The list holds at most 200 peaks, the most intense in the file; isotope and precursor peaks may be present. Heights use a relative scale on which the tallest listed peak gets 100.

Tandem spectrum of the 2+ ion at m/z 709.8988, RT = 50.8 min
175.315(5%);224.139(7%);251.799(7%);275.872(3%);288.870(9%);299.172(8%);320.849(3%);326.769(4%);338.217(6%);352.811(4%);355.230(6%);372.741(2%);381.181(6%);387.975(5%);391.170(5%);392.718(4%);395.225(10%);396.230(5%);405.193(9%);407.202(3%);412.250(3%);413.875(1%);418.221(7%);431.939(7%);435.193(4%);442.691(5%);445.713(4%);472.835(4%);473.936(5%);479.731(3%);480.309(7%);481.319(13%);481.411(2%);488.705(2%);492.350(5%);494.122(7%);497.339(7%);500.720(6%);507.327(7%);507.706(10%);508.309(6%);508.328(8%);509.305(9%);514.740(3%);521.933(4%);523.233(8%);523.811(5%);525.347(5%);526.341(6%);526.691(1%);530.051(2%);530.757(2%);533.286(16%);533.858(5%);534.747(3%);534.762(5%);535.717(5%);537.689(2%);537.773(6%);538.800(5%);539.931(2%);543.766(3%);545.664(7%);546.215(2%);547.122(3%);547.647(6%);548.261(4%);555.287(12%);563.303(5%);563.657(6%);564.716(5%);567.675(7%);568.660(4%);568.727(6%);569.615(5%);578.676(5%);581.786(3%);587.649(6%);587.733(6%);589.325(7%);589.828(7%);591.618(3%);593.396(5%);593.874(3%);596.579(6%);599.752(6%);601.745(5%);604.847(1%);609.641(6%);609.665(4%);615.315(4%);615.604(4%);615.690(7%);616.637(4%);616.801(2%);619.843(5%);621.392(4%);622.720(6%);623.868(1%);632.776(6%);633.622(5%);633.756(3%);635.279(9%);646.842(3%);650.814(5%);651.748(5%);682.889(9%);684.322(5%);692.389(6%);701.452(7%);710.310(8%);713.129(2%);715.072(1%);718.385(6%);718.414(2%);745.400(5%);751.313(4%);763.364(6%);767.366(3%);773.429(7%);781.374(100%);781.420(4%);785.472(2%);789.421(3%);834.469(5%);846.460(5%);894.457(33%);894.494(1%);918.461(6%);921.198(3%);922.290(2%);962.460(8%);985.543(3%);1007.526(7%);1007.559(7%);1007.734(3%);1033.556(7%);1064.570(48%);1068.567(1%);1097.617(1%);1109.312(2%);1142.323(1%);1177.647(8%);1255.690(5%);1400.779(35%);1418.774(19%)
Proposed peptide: QLLGLLPEHAAEK
Confidence: very strong
Modifications: none
Theoretical neutral mass: 1417.7929 Da
Explained intensity: 31%
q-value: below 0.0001
Species: Bos taurus
Observed mass: 1417.783 Da
Order not shown by the fragments: Q1-L2, A10-K13
Peak identities:
b2-H2O: 224.139
b3: 355.230
b4-NH3: 395.225
b4-NH3 iso1: 396.230
b4: 412.250
y4: 418.221
int PEHA: 435.193
b5-H2O: 507.327
b5-NH3: 508.309
y5: 555.287
y11^2+: 589.325
y11^2+ iso1: 589.828
b6-NH3: 621.392
y6: 684.322
y7-H2O: 763.364
y7: 781.374
y8: 894.457
y9: 1007.526
y10: 1064.570
y11: 1177.647

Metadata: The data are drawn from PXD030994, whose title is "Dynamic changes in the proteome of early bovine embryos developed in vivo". This sample is of Bos taurus origin. Sample details: strain: Holstein (donor dams); material: pooled embryos; setting: developed in vivo; time: blastocyst. Proteins were proteolysed with trypsin. The spectra were recorded on timsTOF Pro.